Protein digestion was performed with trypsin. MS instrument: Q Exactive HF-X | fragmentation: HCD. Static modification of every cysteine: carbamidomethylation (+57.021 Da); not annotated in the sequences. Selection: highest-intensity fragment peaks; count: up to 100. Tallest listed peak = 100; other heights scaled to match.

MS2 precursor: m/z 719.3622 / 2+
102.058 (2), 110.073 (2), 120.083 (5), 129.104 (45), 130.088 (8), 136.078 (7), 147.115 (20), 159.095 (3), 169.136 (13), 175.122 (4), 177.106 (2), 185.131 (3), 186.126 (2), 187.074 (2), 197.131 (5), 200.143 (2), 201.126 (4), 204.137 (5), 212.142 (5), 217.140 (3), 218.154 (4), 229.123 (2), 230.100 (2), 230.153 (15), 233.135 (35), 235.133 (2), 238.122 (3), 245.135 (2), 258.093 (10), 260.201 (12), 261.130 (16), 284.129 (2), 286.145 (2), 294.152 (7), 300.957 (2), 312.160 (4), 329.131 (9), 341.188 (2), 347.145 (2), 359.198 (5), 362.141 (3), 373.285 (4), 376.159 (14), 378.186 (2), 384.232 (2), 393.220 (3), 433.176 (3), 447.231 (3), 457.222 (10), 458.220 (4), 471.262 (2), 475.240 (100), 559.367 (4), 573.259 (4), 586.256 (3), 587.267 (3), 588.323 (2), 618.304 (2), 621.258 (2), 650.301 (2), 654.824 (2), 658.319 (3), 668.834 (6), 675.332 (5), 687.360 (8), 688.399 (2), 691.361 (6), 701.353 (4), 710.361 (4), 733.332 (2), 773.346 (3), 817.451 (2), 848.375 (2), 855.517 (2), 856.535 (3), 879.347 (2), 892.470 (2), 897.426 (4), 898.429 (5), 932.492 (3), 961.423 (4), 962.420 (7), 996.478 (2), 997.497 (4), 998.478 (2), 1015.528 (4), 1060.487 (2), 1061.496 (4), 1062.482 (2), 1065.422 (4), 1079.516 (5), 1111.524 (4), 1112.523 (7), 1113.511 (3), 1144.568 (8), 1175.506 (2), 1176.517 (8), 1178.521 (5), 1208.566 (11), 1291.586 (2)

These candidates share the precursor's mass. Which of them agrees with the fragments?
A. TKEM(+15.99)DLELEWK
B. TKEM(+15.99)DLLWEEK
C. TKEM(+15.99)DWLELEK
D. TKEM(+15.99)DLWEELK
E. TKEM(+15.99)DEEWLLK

Chosen: E (TKEM(+15.99)DEEWLLK).

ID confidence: 99%
Peak annotations: y1 = 147.115 | y2 = 260.201 | y3 = 373.285 | y4 = 559.367 | y5 = 688.399 | y6 = 817.451 | y7 = 932.492 | y8 = 1079.516 | y9 = 1208.566 | y10 2+ = 668.834 | b2 = 230.153 | b3 = 359.198 | b5 = 621.258 | b7 = 879.347 | b8 = 1065.422 | b9 = 1178.521 | b10 = 1291.586 | y1-H2O = 129.104 | y1-NH3 = 130.088 | y8-CH4SO = 1015.528 | y8-H2O = 1061.496 | y8-NH3 = 1062.482 | y9-CH4SO = 1144.568 | b2-H2O = 212.142 | b3-H2O = 341.188 | parent-CH4SO 2+ = 687.360 | parent-H2O 2+ = 710.361 | imm. E = 102.058 | imm. W = 159.095
Apparently also in the isolation window: M(+15.99)LDVNNFEYM(+15.99)K (2+), giving b2 = 261.130 | y2 = 294.152 | b3 = 376.159 | y5 = 733.332 | y7 = 961.423 | y8 = 1060.487